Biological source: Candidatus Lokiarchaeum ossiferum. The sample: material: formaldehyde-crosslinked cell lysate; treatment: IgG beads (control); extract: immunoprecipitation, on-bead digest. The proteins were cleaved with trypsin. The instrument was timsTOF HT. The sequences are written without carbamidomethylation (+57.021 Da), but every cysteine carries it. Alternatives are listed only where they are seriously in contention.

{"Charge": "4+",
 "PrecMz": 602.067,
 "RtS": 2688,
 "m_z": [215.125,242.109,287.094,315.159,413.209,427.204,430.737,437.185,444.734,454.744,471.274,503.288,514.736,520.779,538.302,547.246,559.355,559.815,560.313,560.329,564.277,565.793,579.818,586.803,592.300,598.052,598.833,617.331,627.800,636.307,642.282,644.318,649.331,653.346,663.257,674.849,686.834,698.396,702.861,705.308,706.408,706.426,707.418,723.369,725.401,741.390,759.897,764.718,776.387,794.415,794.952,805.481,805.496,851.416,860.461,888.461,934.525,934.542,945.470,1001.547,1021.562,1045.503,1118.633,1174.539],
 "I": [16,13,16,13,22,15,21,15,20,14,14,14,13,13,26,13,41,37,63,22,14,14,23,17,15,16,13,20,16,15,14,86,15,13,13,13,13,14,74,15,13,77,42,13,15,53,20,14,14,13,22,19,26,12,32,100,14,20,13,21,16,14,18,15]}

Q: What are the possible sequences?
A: {"LEGRPSTFIGNDPSEVFGNIKK": "99%"}

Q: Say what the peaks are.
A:
m/z 888.461: b8
m/z 644.318: b12 2+
m/z 706.426: y6
m/z 702.861: y13 2+
m/z 741.390: b7
m/z 559.355: y5
m/z 559.815: y10 2+
m/z 860.461: a8
m/z 805.496: y7
m/z 1001.547: b9
m/z 934.542: y8
m/z 444.734: b8 2+
m/z 617.331: y11 2+
m/z 1118.633: y10
m/z 586.803: b11 2+
m/z 1021.562: y9
m/z 764.718: y21 3+
m/z 723.369: b7-H2O
m/z 520.779: b10-H2O 2+

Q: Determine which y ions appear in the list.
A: y5, y6, y7, y8, y9, y10, y11, y13 and y21.

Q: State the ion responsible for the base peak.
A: The ion observed at m/z 888.461 is b8. It represents the first 8 residues (LEGRPSTF), charge 1+.